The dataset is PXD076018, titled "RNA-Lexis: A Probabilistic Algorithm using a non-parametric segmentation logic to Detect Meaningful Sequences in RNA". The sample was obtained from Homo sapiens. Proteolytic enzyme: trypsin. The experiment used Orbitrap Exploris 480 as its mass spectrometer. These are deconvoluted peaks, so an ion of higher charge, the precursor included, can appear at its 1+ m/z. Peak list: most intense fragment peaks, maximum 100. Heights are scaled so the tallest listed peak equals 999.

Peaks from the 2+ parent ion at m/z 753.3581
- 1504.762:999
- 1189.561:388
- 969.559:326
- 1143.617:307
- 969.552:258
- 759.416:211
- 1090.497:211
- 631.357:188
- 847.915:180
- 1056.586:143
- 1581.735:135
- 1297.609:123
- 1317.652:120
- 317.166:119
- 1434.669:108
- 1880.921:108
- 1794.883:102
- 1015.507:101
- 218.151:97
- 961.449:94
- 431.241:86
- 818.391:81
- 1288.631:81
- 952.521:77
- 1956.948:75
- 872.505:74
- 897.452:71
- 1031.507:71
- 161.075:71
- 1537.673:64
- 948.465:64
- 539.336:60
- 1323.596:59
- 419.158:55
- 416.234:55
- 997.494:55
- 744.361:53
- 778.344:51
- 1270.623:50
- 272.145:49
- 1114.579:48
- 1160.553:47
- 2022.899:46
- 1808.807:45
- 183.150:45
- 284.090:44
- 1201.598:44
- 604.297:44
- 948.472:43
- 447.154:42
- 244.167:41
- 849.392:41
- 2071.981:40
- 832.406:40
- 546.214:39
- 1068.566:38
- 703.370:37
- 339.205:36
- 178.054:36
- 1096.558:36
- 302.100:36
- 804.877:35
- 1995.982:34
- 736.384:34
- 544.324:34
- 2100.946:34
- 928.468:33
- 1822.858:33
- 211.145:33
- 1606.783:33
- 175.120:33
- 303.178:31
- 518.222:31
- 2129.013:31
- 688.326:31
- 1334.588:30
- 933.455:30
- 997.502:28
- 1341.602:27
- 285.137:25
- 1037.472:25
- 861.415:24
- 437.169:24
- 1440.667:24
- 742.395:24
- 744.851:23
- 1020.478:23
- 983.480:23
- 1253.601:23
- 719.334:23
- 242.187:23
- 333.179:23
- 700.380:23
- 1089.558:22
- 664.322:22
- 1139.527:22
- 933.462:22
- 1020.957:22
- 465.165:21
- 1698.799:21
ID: [+57.0215]-MKVELC[+57.0215]SFSGYK - 50%; else M[+57.0215]KVELC[+57.0215]SFSGYK - 30%; else MK[+57.0215]VELC[+57.0215]SFSGYK - 10%
The site of the modification is ambiguous.
Protein match: Large ribosomal subunit protein eL24 (RPL24, P83731)
Explained peaks (first sequence): 688.326 (y6); 961.449 (y8 +LC[+57.0215]); 1090.497 (y9 +E); 1189.561 (y10 +V); 1317.652 (y11 +K); 317.166 (b2 +[+57.0215]-MK); 416.234 (b3 +V); 818.391 (b6 +ELC[+57.0215]); 1139.527 (b9 +SFS); 1341.602 (b11-H2O); 161.075 (a1); 744.361 (prec-H2O^2+); 744.851 (prec-NH3^2+)